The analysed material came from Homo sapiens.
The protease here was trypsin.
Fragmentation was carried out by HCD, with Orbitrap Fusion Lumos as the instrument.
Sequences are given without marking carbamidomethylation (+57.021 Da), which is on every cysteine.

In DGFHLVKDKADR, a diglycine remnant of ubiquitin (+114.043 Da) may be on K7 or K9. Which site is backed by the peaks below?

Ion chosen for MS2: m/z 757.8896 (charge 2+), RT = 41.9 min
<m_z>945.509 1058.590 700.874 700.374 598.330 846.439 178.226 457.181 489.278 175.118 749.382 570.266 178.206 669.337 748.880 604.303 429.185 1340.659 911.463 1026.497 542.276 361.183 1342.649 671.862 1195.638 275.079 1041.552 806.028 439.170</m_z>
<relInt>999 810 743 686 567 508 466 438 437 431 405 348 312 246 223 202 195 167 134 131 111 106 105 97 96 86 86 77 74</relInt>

It is K7, and not K9, that fits y4 at 489.278, b7 at 911.463 and b8 at 1026.497. The modification lies on K7, hence DGFHLVK[GG]DKADR.

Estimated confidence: very strong
Annotation:
| m/z | ion |
|---|---|
| 175.118 | y1 |
| 361.183 | y3 |
| 429.185 | a4 |
| 439.170 | b4-H2O |
| 457.181 | b4 |
| 489.278 | y4 |
| 570.266 | b5 |
| 598.330 | y9(2+) |
| 604.303 | y5 |
| 669.337 | b6 |
| 671.862 | y10(2+) |
| 700.374 | y11(2+) |
| 700.874 | y11(2+) 13C |
| 748.880 | parent-H2O(2+) |
| 749.382 | parent-NH3(2+) |
| 846.439 | y6 |
| 911.463 | b7 |
| 945.509 | y7 |
| 1026.497 | b8 |
| 1058.590 | y8 |
| 1195.638 | y9 |
| 1340.659 | b11 |